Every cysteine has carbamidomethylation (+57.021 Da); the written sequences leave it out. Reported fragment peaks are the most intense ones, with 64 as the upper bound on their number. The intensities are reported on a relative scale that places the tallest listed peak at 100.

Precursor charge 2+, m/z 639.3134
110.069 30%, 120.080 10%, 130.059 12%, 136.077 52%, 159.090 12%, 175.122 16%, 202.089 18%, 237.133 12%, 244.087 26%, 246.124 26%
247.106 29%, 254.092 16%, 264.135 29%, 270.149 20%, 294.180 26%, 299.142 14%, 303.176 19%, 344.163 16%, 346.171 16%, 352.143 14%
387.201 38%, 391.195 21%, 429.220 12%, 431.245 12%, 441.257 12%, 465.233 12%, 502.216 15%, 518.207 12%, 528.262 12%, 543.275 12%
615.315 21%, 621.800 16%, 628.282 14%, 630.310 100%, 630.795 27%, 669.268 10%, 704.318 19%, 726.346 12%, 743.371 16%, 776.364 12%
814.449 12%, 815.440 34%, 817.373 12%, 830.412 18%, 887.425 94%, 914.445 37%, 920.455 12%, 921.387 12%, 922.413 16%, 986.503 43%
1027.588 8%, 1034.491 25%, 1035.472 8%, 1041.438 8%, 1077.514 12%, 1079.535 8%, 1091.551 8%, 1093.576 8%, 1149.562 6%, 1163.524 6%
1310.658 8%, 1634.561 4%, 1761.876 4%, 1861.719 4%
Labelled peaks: {"y2": 294.180, "y3": 441.257, "y5": 615.315, "y6": 743.371, "y7": 830.412, "y8": 887.425, "y9": 986.503, "y10": 1149.562, "b3": 391.195, "y6-NH3": 726.346, "a2": 264.135, "precursor-H2O^2": 630.310, "precursor-NH3^2": 630.795, "imm. F": 120.080, "imm. Y": 136.077}
Likeliest peptide: QYVGSQSSFFK
Chance of being right: 0.99
Calculated mass: 1276.6088 Da
Intensity explained: 40%
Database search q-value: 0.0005
Measured neutral mass: 1276.612 Da

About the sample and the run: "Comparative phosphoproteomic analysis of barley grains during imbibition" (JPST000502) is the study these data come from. The sample: organism: Hordeum vulgare; strain: Golden Promise; material: embryo; extract: phosphopeptide enrichment (HAMMOC, titania). The proteins had been digested by trypsin. Recorded on TripleTOF 5600.